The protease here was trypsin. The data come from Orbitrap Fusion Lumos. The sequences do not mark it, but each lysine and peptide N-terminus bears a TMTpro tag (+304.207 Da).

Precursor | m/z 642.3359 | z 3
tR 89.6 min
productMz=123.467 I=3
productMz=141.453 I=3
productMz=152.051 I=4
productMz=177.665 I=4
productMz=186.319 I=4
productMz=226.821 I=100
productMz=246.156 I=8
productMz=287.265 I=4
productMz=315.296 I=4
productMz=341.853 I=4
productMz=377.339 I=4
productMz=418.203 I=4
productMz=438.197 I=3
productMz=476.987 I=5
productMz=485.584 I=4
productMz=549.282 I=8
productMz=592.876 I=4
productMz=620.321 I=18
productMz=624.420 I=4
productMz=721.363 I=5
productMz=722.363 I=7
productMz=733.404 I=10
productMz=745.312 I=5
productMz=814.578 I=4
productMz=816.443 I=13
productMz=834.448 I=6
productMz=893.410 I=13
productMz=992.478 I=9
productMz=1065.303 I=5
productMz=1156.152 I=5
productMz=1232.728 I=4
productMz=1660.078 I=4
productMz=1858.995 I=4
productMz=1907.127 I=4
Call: EDALTVVGDW(kyn)LGDAR
Match confidence: very likely, 90%
Could also be: none found
Modifications: oxidation to kynurenine on W10
Formula: C77[13C]7H134N20[15N]2O29
Calculated mass: 1923.9863 Da
Explained intensity: 32%
Bond coverage: 9 of 14
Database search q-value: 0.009
Order not shown by the fragments: E1-D2, G8-D9, W10-L11, G12-D13, A14-R15
Marked peaks: 620.321 is b3, 816.443 is b5-H2O, 893.410 is y8, 733.404 is b4, 992.478 is y9, 549.282 is b2, 246.156 is y2, 834.448 is b5, 721.363 is y6, 418.203 is y4